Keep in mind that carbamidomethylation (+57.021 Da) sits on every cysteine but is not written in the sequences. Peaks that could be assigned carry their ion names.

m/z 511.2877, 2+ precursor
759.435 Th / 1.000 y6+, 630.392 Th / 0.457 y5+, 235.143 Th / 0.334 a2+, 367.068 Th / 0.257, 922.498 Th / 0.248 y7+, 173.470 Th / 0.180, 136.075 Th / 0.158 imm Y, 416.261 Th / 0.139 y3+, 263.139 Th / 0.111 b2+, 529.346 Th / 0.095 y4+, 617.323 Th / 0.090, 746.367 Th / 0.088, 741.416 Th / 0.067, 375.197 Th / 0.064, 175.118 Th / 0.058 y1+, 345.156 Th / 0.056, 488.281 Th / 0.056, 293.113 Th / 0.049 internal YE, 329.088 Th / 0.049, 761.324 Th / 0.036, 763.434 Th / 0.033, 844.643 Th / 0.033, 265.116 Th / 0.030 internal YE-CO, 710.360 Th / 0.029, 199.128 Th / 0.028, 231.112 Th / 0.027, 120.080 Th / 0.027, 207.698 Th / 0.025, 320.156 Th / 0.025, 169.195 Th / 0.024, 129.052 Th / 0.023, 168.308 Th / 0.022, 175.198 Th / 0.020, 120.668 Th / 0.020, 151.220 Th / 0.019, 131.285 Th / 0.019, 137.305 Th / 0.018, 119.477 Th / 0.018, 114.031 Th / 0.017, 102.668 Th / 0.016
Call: VYETIIQR
Reliability: 99%
Calculated mass: 1020.5604 Da
Intensity explained: 66%
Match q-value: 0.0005
Source protein: Sulfate adenylyltransferase (sua1, B6K4C0)
Protein positions: 242-249
Organism: Schizosaccharomyces japonicus
Precursor neutral mass: 1020.561 Da

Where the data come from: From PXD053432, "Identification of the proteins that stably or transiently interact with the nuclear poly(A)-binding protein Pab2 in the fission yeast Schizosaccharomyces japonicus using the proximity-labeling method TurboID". The sample was taken from Schizosaccharomyces japonicus. Sample details: material: vegetative cells; genotype: parental strain (untagged); treatment: no bait (parental control); extract: streptavidin enrichment of biotinylated proteins. Proteolytic enzyme: trypsin. Fragment spectra were generated by HCD and measured on Orbitrap Fusion.